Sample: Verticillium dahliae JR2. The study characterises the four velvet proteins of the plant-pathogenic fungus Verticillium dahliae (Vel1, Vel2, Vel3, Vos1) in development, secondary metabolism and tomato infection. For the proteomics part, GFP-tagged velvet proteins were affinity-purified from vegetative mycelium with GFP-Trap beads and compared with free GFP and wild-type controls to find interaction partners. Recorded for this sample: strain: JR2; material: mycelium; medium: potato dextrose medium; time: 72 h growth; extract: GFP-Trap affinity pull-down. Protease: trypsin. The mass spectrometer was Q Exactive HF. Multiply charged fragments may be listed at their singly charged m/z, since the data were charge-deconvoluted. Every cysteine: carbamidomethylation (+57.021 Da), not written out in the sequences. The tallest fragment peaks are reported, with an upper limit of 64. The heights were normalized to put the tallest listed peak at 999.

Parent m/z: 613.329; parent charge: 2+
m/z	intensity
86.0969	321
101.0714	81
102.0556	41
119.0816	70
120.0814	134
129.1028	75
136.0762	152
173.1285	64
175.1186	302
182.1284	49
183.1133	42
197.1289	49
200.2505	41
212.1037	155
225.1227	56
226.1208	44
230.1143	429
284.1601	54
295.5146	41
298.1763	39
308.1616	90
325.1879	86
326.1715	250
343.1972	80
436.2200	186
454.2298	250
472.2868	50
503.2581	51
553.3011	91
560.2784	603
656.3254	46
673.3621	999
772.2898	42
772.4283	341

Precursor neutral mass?
From (m/z − 1.00728) × 2 we get 1224.643 Da.

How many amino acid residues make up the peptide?
Its length is 11 residues.

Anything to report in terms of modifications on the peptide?
Yes, the peptide bears cyclisation to pyroglutamate on the N-terminus.

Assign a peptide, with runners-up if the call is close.
#1 [Gln->pyro-Glu]-QITQVLGNVDR	very strong, 99%

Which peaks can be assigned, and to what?
86.0969 = L/I immonium, 101.0714 = Q immonium, 175.1186 = y1, 197.1289 = a2, 212.1037 = internal TQ-H2O, 225.1227 = b2, 230.1143 = internal TQ, 298.1763 = a3, 308.1616 = b3-H2O, 325.1879 = internal ITQ-H2O, 326.1715 = b3, 343.1972 = internal ITQ, 436.2200 = b4-H2O, 454.2298 = b4, 503.2581 = y4, 553.3011 = b5, 560.2784 = y5, 673.3621 = y6, 772.4283 = y7

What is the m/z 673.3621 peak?
That's y6 at m/z 673.3621, in other words the last 6 residues (LGNVDR), charge 1+.

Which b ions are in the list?
b2, b3, b4 and b5.